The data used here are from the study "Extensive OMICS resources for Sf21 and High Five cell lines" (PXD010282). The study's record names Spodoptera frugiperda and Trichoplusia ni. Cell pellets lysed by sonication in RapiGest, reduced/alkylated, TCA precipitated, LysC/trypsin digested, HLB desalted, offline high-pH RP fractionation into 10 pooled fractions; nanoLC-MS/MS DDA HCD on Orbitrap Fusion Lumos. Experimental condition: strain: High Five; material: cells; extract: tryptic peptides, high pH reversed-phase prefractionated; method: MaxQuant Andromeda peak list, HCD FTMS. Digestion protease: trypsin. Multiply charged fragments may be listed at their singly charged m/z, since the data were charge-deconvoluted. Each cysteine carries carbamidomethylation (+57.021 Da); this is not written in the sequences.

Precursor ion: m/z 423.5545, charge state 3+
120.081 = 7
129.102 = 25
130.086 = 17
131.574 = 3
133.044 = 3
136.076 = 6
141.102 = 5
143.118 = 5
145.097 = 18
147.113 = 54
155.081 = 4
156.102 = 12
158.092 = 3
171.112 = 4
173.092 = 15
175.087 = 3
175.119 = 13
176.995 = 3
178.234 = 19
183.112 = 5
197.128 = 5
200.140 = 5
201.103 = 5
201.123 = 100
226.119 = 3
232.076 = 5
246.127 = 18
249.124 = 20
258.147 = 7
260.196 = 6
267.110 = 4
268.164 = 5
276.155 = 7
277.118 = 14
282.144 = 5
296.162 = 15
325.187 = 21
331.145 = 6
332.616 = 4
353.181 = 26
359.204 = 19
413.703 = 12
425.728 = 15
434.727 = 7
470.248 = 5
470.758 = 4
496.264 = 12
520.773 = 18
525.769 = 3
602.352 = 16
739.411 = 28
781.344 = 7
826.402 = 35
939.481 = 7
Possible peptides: {"DITAEHDVQIK": "near certain"}
Chemical formula: C54H89N15O20; Error: +0.7 ppm; Backbone bonds with an ion: 7 of 10; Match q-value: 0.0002
Marked peaks: {"a2+": 201.123, "y1+": 147.113, "y6+": 739.411, "y1-H2O+": 129.102, "y9++": 520.773, "y1-NH3+": 130.086, "y5+": 602.352, "y7-H2O++": 425.728, "y8+": 939.481, "y7++": 434.727, "y2+": 260.196, "y8++": 470.248}